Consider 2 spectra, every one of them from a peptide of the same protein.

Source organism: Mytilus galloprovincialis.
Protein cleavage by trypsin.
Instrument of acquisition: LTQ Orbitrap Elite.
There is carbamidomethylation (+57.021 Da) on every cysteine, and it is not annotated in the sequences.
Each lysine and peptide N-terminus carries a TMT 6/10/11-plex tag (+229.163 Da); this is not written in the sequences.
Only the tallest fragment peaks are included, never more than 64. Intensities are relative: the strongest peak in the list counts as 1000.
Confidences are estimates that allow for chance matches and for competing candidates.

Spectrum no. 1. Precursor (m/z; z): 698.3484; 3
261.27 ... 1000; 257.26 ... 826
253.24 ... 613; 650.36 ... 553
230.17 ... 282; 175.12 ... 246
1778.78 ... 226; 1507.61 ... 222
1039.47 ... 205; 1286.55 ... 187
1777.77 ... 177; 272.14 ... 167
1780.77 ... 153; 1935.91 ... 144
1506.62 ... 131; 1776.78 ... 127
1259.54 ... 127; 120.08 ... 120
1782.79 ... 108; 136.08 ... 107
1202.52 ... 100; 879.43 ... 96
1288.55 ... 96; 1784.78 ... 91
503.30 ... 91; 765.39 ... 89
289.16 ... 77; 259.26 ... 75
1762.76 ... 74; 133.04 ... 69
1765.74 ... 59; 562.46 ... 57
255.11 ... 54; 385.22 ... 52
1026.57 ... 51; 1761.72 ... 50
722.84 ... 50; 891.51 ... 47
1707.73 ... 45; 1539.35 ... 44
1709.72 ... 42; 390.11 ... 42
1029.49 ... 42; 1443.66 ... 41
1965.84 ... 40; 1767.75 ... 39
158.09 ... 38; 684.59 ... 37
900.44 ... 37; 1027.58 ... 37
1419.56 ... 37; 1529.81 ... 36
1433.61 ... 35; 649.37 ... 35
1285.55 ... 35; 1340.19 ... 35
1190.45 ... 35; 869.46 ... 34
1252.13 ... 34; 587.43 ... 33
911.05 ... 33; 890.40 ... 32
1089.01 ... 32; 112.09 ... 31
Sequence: KSCGYCNDFTINR (0.99)
Matched peaks: 175.12 [y1], 289.16 [y2], 503.30 [y4], 650.36 [y5], 765.39 [y6], 879.43 [y7], 1039.47 [y8], 1202.52 [y9], 1259.54 [y10], 1419.56 [y11], 1506.62 [y12], 587.43 [b1], 891.51 [b4], 1443.66 [b8], 158.09 [y1-NH3], 272.14 [y2-NH3], 385.22 [y3-NH3], 390.11 [int CND], 112.09 [Imm-R-NH3], 120.08 [Imm-F], 133.04 [Imm-C(cam)], 136.08 [Imm-Y], 230.17 [tag ion], 1507.61 [y12 M+1]

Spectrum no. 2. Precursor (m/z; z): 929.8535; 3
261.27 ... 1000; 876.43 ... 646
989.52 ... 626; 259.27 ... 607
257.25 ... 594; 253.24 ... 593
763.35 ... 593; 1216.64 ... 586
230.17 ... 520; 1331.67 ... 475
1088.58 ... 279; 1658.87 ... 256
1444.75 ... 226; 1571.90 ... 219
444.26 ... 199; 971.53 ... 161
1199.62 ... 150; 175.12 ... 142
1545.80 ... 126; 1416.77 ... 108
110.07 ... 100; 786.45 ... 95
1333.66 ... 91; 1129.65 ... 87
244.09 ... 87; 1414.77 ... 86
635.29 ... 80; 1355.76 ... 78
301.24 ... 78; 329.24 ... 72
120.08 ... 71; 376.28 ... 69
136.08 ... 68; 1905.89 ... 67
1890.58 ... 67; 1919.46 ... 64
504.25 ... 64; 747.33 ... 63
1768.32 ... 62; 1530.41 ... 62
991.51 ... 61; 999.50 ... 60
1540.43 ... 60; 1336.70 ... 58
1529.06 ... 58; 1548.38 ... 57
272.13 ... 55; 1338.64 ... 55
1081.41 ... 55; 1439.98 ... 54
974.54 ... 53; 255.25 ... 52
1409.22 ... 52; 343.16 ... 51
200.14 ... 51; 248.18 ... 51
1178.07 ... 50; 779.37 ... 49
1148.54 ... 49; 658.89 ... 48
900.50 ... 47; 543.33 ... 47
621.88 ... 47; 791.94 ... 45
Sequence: VDVKNDLTIDQVILGAMGGTNR (0.99)
Matched peaks: 175.12 [y1], 504.25 [y5], 635.29 [y6], 763.35 [y8], 876.43 [y9], 989.52 [y10], 1088.58 [y11], 1216.64 [y12], 1331.67 [y13], 1444.75 [y14], 1545.80 [y15], 1658.87 [y16], 329.24 [b1], 444.26 [b2], 543.33 [b3], 1129.65 [b6], 1571.90 [b10], 786.45 [b10^2+], 272.13 [y2-NH3], 1199.62 [y12-NH3], 301.24 [a1], 244.09 [int DQ], 343.16 [int NDL], 230.17 [tag ion]

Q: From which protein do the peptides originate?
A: Metalloendopeptidase (MGAL_10B038792, A0A8B6CNH6).

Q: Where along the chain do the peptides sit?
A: VDVKNDLTIDQVILGAMGGTNR (46-67), KSCGYCNDFTINR (430-442).

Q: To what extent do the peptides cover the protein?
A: Of the 665 residues in the protein, the peptides cover 35, or 5%.